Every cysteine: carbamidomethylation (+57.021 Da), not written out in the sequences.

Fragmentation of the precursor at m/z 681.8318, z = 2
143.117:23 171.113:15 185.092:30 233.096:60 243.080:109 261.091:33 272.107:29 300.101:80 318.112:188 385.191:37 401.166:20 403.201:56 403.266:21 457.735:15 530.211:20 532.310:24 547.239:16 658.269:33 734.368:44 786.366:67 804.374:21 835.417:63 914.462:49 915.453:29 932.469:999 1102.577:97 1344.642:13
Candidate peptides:
1. EMGLPTSDEQKK: 99%
Modifications: none | Calculated monoisotopic mass: 1361.6497 Da | Error: -0.5 ppm | Intensity explained: 86% | Cleavages seen: 7 of 11 | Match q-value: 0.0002 | Neutral mass: 1361.649 Da | Residues whose order the peaks leave open: E1-M2, S7-D8, Q10-K12
Assigned peaks:
  143.12 int(GL-CO)
  171.11 int(GL)
  233.10 a2
  243.08 b2-H2O
  261.09 b2
  300.10 b3-H2O
  318.11 b3
  401.17 int(PTSD)
  403.27 y3
  457.74 y8-H2O^2
  530.21 int(PTSDE)
  532.31 y4
  658.27 int(PTSDEQ)
  734.37 y6
  835.42 y7
  914.46 y8-H2O
  932.47 y8
  1102.58 y10

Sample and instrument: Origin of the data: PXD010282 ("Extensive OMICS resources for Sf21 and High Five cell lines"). Species listed for the study: Spodoptera frugiperda and Trichoplusia ni. Conditions of this sample: strain: High Five; material: cells; extract: tryptic peptides, high pH reversed-phase prefractionated; method: MaxQuant Andromeda peak list, HCD FTMS. The digesting enzyme was trypsin. Processing: isotope clusters collapsed and converted to charge 1; other peaks left as measured.